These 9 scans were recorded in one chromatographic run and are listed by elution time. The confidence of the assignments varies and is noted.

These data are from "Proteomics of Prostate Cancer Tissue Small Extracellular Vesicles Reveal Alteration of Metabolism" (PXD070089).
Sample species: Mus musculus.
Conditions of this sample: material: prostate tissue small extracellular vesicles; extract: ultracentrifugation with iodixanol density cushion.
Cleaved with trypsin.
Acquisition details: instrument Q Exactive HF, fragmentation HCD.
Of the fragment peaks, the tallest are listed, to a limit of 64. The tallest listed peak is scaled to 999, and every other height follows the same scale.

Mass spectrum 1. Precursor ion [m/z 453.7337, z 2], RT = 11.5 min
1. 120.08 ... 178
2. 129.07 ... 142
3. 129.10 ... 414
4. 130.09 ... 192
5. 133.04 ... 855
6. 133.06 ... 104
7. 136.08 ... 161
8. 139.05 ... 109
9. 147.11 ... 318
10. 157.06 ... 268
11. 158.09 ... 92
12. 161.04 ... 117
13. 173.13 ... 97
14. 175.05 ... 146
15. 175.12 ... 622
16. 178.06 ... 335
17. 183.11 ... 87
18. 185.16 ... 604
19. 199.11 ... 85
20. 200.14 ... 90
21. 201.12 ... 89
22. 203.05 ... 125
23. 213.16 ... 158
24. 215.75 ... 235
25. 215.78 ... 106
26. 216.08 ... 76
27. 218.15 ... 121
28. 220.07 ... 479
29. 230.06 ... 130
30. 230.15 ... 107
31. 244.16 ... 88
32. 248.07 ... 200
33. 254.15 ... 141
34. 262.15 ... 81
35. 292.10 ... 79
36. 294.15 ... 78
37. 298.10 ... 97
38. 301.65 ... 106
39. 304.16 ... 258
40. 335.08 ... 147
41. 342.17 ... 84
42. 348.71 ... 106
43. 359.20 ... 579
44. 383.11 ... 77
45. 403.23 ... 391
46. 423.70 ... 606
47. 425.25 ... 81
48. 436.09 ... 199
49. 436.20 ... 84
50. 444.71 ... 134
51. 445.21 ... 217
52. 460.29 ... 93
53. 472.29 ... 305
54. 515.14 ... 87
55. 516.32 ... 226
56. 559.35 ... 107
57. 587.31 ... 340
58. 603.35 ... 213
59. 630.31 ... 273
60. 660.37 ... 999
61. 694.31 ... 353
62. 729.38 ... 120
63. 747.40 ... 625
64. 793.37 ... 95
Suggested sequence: LVDGEM(ox)VK
Confidence: tentative, 50%
Could also be: none close
Observed mass: 905.453 Da
Assigned peaks: y1-H2O 129.10, y1-NH3 130.09, y1 147.11, a2 185.16, b2 213.16, precursor-NH3++ 445.21, y6-CH4SO 630.31, y6 694.31, y7-CH4SO 729.38, y7 793.37

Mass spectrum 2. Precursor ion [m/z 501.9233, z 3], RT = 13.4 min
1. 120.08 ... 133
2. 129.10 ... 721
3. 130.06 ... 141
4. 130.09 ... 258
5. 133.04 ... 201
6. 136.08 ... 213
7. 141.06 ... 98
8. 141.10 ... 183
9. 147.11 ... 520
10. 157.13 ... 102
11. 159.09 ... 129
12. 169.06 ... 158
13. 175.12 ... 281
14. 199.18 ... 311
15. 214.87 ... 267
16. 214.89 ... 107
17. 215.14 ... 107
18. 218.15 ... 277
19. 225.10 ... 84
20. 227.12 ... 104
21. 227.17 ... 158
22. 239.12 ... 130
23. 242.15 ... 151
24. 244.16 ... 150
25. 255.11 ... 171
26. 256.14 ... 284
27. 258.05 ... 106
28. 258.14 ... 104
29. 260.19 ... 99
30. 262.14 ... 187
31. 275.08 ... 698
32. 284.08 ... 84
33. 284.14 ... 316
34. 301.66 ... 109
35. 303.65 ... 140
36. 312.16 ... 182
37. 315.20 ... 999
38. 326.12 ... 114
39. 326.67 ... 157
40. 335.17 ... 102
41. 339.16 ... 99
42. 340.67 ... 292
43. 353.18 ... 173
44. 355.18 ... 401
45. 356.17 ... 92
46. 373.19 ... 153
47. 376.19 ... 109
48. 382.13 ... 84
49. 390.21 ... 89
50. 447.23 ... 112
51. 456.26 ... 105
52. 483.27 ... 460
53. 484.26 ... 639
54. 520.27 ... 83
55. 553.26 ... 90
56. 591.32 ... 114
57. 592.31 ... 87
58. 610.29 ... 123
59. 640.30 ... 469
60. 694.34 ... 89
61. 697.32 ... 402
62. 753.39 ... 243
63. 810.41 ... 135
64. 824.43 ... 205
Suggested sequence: KIEDH(cam)AISYTNR
Confidence: speculative, 30%
Could also be: KIE(cam)DHAISYTNR - speculative, 25%; KIED(cam)HAISYTNR - speculative, 20%
The doubt is over which residue is modified.
Observed mass: 1502.748 Da
Assigned peaks for the first candidate: immonium Y 136.08, y1 175.12, b5++ 340.67, y3-NH3 373.19, b6++ 376.19, y3 390.21, y4 553.26, y5 640.30, y6 753.39, y7 824.43

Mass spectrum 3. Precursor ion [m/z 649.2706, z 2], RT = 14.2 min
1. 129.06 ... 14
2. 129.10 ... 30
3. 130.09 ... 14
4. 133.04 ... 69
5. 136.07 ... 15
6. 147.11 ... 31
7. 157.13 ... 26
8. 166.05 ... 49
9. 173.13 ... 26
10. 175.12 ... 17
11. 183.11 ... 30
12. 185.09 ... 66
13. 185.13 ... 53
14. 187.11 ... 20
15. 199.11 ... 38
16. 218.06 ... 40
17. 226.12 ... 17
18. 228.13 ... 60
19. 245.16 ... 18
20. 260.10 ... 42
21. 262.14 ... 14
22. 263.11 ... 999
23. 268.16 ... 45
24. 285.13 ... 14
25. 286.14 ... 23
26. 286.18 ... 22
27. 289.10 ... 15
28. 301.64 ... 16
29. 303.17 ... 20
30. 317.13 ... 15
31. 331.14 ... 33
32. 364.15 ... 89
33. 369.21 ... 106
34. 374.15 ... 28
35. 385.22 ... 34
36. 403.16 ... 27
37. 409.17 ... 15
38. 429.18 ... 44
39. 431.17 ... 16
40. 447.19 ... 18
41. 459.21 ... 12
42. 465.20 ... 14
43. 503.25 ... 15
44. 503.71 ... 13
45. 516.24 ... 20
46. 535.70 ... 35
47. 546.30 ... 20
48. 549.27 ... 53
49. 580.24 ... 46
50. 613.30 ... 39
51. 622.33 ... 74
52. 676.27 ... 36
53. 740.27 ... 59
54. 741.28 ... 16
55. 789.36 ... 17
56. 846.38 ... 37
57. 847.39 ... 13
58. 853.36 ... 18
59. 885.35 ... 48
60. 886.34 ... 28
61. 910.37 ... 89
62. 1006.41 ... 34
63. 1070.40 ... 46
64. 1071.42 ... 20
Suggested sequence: GAVC(cam)GLC(cam)GNM(ox)DK
Confidence: good, 90%
Could also be: none close
Theoretical neutral mass: 1296.5261 Da
Observed mass: 1296.527 Da
Peptide ends: one end was not made by the enzyme
Assigned peaks: b2 129.06, y1-H2O 129.10, y1-NH3 130.09, immonium C(cam) 133.04, y1 147.11, b3 228.13, y2 262.14, y3 409.17, y9-CH4SO++ 503.71, y5-CH4SO 516.24, y9++ 535.70, y5 580.24, y6-CH4SO 676.27, y6 740.27, y8-CH4SO 846.38, y8 910.37, y9-CH4SO 1006.41, y9 1070.40

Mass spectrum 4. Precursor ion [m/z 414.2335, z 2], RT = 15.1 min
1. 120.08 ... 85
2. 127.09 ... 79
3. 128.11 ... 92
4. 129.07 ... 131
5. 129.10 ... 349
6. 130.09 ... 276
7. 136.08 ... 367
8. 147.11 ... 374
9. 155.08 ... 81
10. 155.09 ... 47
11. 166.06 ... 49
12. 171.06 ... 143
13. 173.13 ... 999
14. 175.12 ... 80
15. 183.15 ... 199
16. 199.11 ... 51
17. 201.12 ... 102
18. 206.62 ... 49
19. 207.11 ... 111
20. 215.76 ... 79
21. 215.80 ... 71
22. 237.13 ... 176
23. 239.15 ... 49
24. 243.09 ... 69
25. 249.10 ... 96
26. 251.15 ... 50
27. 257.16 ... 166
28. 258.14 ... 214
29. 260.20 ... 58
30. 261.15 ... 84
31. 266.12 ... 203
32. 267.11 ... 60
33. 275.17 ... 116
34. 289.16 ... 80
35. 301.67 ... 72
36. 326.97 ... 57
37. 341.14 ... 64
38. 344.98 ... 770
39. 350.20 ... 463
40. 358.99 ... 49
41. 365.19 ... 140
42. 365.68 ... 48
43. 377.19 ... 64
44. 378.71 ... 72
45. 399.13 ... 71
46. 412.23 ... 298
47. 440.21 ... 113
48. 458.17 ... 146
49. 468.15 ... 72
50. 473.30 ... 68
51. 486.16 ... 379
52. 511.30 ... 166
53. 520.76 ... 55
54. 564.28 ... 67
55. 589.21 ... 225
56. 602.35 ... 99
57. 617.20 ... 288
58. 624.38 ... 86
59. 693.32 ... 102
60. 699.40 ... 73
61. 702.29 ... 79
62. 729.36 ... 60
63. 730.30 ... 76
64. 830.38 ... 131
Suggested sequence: AGPENVIK
Confidence: firm, 99%
Could also be: none close
Theoretical neutral mass: 826.4549 Da
Taxon: Mus musculus
Observed mass: 826.452 Da
Peptide ends: one end was not made by the enzyme
Assigned peaks: b2 129.07, y1-H2O 129.10, y1-NH3 130.09, y1 147.11, y2 260.20, y6++ 350.20, y7++ 378.71, y4 473.30, y5 602.35, y6 699.40

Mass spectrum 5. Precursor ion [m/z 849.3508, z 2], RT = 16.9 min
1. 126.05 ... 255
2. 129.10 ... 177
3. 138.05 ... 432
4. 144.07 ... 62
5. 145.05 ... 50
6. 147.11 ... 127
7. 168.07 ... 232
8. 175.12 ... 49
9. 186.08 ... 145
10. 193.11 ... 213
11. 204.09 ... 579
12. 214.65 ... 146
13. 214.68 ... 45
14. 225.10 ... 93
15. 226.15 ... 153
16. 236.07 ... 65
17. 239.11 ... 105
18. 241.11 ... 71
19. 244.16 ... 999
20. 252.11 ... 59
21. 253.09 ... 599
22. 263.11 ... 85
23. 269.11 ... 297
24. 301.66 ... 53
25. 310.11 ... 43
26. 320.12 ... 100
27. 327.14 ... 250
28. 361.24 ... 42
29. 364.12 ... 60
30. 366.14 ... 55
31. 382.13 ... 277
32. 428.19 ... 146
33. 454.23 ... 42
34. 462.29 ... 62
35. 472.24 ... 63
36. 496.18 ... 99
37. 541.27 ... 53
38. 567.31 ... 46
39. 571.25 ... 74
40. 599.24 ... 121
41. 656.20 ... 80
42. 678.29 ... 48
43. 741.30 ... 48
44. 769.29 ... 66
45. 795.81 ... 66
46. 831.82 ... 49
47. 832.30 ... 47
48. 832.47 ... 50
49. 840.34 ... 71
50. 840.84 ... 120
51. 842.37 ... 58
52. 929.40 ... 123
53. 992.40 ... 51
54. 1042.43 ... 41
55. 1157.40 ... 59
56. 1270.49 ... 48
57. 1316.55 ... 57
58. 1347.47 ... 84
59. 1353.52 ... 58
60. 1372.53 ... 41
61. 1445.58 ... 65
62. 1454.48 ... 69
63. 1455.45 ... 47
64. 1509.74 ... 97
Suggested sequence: DHENC(cam)ISGEDITHNG
Confidence: good, 90%
Could also be: none close
Theoretical neutral mass: 1696.6747 Da
Taxon: Mus musculus
Observed mass: 1696.687 Da
Peptide ends: one end was not made by the enzyme
Assigned peaks: a2 225.10, b2 253.09, y3-NH3 310.11, y3 327.14, b3-H2O 364.12, b3 382.13, y4 428.19, b4 496.18, y5 541.27, b5 656.20, b6 769.29, precursor-H2O++ 840.34, precursor-NH3++ 840.84, y8 842.37, y9 929.40, b10 1157.40, b11 1270.49, y12 1316.55, b12-H2O 1353.52, y13 1445.58

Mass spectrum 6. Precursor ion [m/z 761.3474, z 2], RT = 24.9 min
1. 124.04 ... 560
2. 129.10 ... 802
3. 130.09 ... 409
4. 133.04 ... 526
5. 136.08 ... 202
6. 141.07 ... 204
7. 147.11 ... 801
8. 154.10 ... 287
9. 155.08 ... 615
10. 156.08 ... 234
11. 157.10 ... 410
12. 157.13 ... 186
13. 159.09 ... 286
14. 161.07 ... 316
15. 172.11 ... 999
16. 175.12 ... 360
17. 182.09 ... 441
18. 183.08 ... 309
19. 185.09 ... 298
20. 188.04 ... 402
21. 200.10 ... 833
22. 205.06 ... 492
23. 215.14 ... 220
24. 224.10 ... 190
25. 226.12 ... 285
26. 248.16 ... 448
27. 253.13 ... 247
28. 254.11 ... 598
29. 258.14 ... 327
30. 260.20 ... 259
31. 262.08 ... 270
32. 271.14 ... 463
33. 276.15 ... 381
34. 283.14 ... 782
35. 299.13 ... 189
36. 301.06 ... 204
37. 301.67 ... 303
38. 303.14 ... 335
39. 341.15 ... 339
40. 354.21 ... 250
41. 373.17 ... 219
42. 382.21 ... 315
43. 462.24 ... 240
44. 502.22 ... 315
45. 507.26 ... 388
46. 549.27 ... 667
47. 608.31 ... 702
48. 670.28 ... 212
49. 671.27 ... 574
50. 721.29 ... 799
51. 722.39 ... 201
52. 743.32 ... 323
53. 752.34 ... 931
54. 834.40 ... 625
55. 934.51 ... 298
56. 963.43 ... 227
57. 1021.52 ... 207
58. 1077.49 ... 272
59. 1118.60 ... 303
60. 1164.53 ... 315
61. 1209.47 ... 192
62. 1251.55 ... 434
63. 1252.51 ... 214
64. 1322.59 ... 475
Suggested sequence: QAASSNELGDSWEK
Confidence: firm, 99%
Could also be: none close
Theoretical neutral mass: 1520.6743 Da
Taxon: Mus musculus
Observed mass: 1520.680 Da
Peptide ends: one end was not made by the enzyme
Assigned peaks: y1-H2O 129.10, y1-NH3 130.09, y1 147.11, immonium W 159.09, a2 172.11, b2-H2O 182.09, b2-NH3 183.08, b2 200.10, b3-H2O 253.13, b3-NH3 254.11, y2-H2O 258.14, b3 271.14, y2 276.15, b4-NH3 341.15, int(LGDS) 373.17, y3 462.24, y4 549.27, b7-H2O 670.28, b7-NH3 671.27, precursor-H2O++ 752.34, y7 834.40, y8 963.43, y9 1077.49, y10 1164.53, y11 1251.55, y12 1322.59

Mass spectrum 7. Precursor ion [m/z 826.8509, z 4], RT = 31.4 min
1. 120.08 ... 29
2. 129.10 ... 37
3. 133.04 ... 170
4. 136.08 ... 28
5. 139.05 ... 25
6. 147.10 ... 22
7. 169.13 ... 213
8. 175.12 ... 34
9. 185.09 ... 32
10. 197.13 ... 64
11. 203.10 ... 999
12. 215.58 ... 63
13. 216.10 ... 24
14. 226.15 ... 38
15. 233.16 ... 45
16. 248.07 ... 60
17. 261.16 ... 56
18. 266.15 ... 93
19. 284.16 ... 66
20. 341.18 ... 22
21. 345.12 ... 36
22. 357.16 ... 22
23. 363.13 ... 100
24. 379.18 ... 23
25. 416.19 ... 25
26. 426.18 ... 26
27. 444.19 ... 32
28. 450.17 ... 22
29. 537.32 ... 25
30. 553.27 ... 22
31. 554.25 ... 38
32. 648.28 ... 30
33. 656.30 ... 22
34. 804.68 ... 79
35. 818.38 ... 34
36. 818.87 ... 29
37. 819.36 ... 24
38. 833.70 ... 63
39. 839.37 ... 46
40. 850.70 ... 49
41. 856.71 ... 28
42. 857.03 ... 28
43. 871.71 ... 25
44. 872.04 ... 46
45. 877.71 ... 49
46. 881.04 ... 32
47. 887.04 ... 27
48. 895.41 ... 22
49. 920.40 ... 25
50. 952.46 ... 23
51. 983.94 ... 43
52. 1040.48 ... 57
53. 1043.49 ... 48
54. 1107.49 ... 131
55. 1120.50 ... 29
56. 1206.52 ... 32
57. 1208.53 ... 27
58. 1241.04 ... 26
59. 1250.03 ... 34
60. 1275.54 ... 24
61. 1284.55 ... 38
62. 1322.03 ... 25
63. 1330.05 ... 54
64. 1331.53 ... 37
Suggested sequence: KPDFC(cam)PLQC(cam)PAHSHYQLC(cam)GDSC(cam)PVSC(cam)PS
Confidence: good, 90%
Could also be: none close
Theoretical neutral mass: 3303.3664 Da
Observed mass: 3303.374 Da
Peptide ends: one end was not made by the enzyme
Assigned peaks: immonium F 120.08, immonium C(cam) 133.04, immonium Y 136.08, int(PV-CO) 169.13, y2-H2O 185.09, int(PV) 197.13, y2 203.10, b2 226.15, int(SC(cam)) 248.07, int(PVS-H2O) 266.15, int(PVS) 284.16, b3 341.18, y3-H2O 345.12, int(C(cam)PV) 357.16, y3 363.13, int(SC(cam)PV) 444.19, y4 450.17, b5 648.28, b16+++ 656.30, b20+++ 804.68, b21+++ 833.70, b22+++ 887.04, b16++ 983.94, b17++ 1040.48, b18++ 1120.50, b20++ 1206.52, b21-H2O++ 1241.04, b21++ 1250.03, b22++ 1330.05

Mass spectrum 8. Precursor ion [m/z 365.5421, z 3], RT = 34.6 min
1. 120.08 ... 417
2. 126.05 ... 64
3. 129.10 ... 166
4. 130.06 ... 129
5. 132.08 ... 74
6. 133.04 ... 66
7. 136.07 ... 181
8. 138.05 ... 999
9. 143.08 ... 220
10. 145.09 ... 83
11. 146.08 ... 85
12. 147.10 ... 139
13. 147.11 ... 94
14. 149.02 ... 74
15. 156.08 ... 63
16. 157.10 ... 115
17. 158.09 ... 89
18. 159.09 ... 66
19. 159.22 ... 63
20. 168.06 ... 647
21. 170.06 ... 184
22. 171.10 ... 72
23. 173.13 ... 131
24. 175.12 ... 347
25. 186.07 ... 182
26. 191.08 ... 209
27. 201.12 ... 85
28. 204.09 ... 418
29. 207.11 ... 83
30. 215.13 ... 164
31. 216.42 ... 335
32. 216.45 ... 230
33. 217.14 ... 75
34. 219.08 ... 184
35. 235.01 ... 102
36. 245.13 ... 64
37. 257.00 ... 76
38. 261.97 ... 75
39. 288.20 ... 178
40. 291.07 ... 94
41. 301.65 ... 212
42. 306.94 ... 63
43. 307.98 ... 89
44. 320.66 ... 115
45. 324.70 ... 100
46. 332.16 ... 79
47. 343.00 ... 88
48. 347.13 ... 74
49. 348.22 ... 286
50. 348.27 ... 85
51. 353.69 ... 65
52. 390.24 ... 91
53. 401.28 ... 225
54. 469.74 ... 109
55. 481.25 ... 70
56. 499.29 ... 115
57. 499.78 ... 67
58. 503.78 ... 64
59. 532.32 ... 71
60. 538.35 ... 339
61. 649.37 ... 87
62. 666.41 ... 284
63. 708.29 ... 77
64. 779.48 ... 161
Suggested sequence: PSMLQHLLR
Confidence: firm, 99%
Could also be: none close
Theoretical neutral mass: 1093.6066 Da
Taxon: Mus musculus
Observed mass: 1093.604 Da
Assigned peaks: a2 157.10, y1-NH3 158.09, y1 175.12, y2 288.20, int(SML) 332.16, y6++ 390.24, y3 401.28, y8++ 499.29, y4 538.35, y5-NH3 649.37, y5 666.41, y6 779.48

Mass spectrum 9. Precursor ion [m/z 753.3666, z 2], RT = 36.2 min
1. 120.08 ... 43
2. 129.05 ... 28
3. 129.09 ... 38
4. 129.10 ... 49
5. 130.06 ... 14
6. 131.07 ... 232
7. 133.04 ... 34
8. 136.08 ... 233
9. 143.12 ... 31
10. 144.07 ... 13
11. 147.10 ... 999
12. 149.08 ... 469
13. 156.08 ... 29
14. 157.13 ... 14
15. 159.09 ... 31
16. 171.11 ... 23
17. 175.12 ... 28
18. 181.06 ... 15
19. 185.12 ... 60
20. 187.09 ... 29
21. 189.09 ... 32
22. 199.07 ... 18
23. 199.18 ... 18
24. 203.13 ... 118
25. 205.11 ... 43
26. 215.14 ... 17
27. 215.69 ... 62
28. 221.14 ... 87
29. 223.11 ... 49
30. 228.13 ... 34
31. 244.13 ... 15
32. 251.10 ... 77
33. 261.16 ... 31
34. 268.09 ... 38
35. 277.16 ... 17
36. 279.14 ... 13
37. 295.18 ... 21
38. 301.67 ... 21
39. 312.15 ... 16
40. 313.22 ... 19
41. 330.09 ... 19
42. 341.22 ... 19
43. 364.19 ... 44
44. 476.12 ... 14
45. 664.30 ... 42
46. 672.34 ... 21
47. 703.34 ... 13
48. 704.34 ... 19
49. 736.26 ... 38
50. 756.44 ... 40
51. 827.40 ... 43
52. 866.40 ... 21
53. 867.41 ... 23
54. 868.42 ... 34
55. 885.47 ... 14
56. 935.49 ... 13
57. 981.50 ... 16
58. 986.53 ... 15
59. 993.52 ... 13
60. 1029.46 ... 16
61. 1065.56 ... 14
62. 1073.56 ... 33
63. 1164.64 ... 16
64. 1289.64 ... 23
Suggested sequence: SYLIDSPPTYNVH
Confidence: tentative, 40%
Could also be: none close
Observed mass: 1504.719 Da
Assigned peaks: immonium Y 136.08, y1 156.08, b2 251.10, b3 364.19, y7 827.40, y9 1029.46